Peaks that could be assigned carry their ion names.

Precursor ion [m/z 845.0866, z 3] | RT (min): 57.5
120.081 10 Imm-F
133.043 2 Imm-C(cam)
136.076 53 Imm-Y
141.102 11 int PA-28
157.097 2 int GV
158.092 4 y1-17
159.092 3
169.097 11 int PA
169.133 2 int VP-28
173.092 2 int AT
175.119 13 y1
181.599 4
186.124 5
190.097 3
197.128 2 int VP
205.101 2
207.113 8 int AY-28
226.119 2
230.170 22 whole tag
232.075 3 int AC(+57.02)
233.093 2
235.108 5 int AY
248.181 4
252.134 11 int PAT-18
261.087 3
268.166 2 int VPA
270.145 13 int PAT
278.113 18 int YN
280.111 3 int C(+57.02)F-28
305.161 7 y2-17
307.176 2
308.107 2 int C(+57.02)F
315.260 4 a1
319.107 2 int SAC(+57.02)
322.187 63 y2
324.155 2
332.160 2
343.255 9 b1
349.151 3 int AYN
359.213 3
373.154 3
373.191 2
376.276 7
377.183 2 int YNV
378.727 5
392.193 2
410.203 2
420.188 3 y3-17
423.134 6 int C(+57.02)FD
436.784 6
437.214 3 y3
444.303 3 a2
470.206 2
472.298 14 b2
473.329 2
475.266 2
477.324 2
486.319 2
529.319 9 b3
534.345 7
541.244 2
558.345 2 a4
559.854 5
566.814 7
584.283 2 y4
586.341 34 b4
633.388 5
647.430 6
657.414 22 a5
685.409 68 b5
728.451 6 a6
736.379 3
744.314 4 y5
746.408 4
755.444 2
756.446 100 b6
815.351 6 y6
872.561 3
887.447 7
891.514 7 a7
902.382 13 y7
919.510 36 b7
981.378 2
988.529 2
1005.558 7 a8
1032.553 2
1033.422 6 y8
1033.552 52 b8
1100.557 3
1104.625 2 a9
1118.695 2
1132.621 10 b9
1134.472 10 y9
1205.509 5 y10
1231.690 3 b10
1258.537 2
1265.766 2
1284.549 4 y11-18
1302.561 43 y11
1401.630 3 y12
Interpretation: (+229.16)-LEGGVAYNVVPATMSAC(+57.02)FDFR
Reliability: firm
Alternative assignments: none found
Modified residues: a TMT 6/10/11-plex tag on the N-terminus and carbamidomethylation on C17

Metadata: Organism: Rattus norvegicus. Conditions of this sample: material: whole brain. The digest was prepared with trypsin. Instrument = Orbitrap Fusion; fragmentation = HCD.